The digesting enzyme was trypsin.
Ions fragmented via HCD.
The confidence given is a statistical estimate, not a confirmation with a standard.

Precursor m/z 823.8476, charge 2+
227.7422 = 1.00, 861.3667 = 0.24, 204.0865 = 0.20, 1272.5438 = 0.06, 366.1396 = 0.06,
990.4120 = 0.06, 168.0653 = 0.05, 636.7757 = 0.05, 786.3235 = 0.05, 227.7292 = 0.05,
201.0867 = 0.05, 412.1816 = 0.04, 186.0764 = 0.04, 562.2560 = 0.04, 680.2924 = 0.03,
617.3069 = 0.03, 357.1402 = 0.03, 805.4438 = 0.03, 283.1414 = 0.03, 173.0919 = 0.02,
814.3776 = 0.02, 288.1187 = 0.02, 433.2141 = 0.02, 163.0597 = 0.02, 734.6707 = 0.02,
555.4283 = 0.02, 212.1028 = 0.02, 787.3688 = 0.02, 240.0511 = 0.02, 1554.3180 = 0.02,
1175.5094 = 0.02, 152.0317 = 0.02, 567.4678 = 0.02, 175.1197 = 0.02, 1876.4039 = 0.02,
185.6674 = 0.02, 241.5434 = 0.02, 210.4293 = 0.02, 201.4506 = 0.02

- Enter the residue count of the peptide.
  Peptide length = 16 residues.

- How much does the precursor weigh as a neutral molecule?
  Taking the proton mass 1.00728 off the m/z and then multiplying by 2 gives 1645.681 Da.

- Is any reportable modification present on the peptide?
  No, nothing to report.

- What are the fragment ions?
  175.1197 (y1+ +R), 433.2141 (y4+ +GNS), 562.2560 (y5+ +E), 861.3667 (y8+ +PSD), 990.4120 (y9+ +E), 1272.5438 (y12+ +PNA), 636.7757 (y12++), 680.2924 (y13++ +S), 201.0867 (b2+ +AE), 288.1187 (b3+ +S), 786.3235 (b8+), 357.1402 (b4-H2O+), 173.0919 (a2+), 283.1414 (int. PNA), 412.1816 (int. PNAE)

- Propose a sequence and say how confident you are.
  1. AESSPNAEPSDEGNSR: 99%

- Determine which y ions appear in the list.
  y1, y4, y5, y8, y9, y12 and y13.

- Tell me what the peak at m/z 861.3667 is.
  The m/z 861.3667 peak is y8+, meaning the last 8 residues (PSDEGNSR), charge 1+.